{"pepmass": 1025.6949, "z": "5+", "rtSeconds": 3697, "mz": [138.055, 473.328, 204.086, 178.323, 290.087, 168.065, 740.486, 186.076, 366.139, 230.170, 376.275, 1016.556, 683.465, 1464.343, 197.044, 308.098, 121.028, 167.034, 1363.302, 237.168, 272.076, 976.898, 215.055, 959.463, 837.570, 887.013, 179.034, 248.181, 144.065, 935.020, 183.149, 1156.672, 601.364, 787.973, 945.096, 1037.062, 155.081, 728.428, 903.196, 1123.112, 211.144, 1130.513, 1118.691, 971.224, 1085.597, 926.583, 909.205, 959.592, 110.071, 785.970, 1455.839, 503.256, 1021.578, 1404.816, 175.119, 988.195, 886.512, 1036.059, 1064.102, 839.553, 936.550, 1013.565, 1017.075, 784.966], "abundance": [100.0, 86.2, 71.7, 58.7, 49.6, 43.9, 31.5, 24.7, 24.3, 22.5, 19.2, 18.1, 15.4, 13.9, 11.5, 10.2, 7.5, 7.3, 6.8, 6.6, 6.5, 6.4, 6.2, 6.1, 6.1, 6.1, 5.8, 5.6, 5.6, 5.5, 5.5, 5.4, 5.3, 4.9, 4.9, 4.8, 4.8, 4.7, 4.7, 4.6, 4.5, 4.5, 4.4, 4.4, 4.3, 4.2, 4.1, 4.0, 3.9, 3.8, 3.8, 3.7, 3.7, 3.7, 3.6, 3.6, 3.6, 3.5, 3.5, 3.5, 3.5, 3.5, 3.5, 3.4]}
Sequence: not identified

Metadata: Sample from Mus musculus. The sample: strain: C57BL/6J; material: quadriceps muscle; extract: TiO2 phosphopeptide enrichment (acetyl-lysine flow-through); sex: female; mixed groups: young, aged, aged + Corylin, pooled reference. Proteins were digested with trypsin. The peptides were measured on Orbitrap Fusion Lumos.